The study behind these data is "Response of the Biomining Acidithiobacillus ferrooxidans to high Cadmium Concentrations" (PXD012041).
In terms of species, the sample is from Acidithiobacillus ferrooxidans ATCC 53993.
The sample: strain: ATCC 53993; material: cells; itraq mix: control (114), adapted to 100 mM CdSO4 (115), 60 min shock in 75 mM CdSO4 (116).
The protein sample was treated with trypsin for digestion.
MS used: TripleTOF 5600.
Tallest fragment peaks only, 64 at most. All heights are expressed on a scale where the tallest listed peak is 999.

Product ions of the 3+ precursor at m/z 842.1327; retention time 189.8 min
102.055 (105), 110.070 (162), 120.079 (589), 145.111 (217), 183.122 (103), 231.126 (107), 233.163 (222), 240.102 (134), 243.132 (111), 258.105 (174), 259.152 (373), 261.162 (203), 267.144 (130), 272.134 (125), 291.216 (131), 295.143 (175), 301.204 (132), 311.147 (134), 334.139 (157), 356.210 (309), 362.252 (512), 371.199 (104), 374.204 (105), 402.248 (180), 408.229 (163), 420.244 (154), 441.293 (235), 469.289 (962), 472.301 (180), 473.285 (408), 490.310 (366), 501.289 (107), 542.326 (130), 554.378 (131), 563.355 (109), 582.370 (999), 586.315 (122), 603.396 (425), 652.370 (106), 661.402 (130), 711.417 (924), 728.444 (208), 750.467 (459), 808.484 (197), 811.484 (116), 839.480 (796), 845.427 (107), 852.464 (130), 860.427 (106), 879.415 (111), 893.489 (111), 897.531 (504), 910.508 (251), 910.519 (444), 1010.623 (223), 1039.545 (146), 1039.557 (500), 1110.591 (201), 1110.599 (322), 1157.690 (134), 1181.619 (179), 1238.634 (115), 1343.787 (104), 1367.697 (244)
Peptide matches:
#1 [+144.1021]-NPLLEQAEAAGEFIFFIQK[+144.1021]A (0.99)
Chemical formula: C113[13C]6H182N26[15N]2O32; Mass error: +5.8 ppm; Cleavages seen: 18 of 19; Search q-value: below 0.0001; Protein match: Sulfurtransferase TusA family protein (DN052_09140, A0A2W1K2A6); Protein's organism: Acidithiobacillus ferrooxidans
Annotated peaks:
y2 362.252
y3 490.310
y4 603.396
y5 750.467
y6 897.531
y7 1010.623
y8 1157.690
b1 259.152
b2 356.210
b3 469.289
b4 582.370
b5 711.417
b6 839.480
b7 910.508
b8 1039.557
b9 1110.591
b10 1181.619
b11 1238.634
b12 1367.697
y3-H2O 472.301
y3-NH3 473.285
b7-NH3 893.489
a3 441.293
a4 554.378
a6 811.484
internal FI-CO 233.163
internal LE 243.132
internal FI 261.162
internal FF 295.143
internal GEF 334.139
internal FIF 408.229
internal PLLEQA 652.370
immonium E 102.055
immonium F 120.079